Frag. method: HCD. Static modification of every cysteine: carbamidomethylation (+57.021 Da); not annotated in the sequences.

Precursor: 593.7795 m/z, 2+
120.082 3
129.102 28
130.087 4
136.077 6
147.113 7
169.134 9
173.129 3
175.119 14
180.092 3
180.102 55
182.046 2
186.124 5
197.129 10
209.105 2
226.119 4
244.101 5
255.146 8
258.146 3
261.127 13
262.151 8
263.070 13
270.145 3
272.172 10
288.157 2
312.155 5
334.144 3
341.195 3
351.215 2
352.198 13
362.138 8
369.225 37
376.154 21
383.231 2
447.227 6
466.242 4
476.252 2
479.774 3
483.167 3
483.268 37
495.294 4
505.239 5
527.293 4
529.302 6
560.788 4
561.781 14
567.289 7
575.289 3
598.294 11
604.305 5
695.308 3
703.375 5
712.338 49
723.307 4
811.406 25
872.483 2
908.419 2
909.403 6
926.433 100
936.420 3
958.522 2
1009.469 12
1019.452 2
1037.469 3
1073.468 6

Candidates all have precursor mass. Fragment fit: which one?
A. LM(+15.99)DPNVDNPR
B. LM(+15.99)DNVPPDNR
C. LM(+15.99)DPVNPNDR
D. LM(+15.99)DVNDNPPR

The answer is D. Matched fragment ions of the b and y series: 7 for A, 7 for B, 6 for C and 11 for D.

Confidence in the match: very strong
Peak labels: 175.12 y1, 272.17 y2, 369.23 y3, 483.27 y4, 598.29 y5, 712.34 y6, 811.41 y7, 926.43 y8, 1073.47 y9, 261.13 b2, 376.15 b3, 255.15 y2-NH3, 351.22 y3-H2O, 352.20 y3-NH3, 466.24 y4-NH3, 695.31 y6-NH3, 908.42 y8-H2O, 909.40 y8-NH3, 1009.47 y9-CH4SO, 197.13 b2-CH4SO, 312.16 b3-CH4SO, 561.78 p-CH4SO 2+, 263.07 int(M(+15.99)D), 362.14 int(M(+15.99)DV)